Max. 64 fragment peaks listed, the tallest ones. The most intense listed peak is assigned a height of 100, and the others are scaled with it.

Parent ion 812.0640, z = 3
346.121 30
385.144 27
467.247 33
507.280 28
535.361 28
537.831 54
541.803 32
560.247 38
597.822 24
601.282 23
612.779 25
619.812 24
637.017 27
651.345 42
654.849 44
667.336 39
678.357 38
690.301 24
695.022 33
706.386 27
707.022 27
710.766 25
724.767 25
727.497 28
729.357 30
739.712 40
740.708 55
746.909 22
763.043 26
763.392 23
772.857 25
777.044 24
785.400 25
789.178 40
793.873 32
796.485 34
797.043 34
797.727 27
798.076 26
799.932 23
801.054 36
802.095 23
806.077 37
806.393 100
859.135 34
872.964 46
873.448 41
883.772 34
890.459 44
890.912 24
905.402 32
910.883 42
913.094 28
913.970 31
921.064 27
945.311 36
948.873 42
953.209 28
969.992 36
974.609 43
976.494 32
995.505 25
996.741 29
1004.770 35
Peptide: TDTEDKGEFLSEGGGVRGPRVVE
How sure: about even, 60%
Neutral mass: 2433.170 Da
Labelled peaks: y11++ at 541.803 | b10-NH3++ at 560.247 | y12-NH3++ at 597.822 | b6 at 690.301 | y14++ at 706.386 | p-H2O+++ at 806.077 | p-NH3+++ at 806.393 | y17++ at 872.964

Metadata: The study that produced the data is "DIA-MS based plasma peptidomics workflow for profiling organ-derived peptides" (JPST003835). Sample source (organism): Mus musculus. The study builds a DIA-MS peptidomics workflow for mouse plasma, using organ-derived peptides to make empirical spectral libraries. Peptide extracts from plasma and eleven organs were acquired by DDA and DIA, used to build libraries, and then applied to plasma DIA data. The sample: material: kidney; extract: endogenous peptide extract. The peptides were analyzed without enzymatic digestion. The mass spectrometer was timsTOF HT.